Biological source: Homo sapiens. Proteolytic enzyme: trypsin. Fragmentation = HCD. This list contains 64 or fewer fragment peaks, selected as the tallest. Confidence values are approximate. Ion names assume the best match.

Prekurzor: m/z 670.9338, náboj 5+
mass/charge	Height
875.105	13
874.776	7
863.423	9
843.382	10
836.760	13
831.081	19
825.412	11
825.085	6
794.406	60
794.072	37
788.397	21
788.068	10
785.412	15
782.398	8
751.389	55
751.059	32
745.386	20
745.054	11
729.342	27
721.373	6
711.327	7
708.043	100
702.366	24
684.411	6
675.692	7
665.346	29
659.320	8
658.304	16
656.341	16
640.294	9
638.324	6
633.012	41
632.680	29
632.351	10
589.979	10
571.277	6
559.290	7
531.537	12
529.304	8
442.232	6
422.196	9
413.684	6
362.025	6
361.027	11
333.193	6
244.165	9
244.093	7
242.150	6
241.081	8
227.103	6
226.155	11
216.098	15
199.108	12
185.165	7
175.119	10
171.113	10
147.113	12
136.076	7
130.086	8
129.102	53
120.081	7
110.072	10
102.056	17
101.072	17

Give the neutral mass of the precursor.
Neutral mass = 5 × (m/z − 1.00728) = 3349.633 Da.

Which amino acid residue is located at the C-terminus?
K (lysine).

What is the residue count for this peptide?
29 residues in total.

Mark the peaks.
mz,ion
147.113,y1+
559.290,y4+
529.304,y8++
785.412,y13++
632.680,y16+++
675.692,y17+++
708.043,y18+++
751.059,y19+++
794.072,y20+++
836.760,y21+++
874.776,y22+++
199.108,b2+
442.232,b4+
571.277,b5+
658.304,b6+
729.342,b7+
843.382,b8+
422.196,b8++
129.102,y1-H2O+
130.086,y1-NH3+
640.294,b6-H2O+
711.327,b7-H2O+
413.684,b8-NH3++
171.113,a2+
101.072,Q immonium
102.056,E immonium
633.012,y16+++ isotope
751.389,y19+++ isotope
794.406,y20+++ isotope
875.105,y22+++ isotope

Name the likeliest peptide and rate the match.
TPKDESANQEEPEARVPAQSESVRRPWEK
P(correct): 99%

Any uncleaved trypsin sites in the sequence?
3 altogether: after K3, R15 and R24.

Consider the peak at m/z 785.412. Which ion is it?
At m/z 785.412 the ion is y13++, which denotes the last 13 residues (PAQSESVRRPWEK), charge 2+.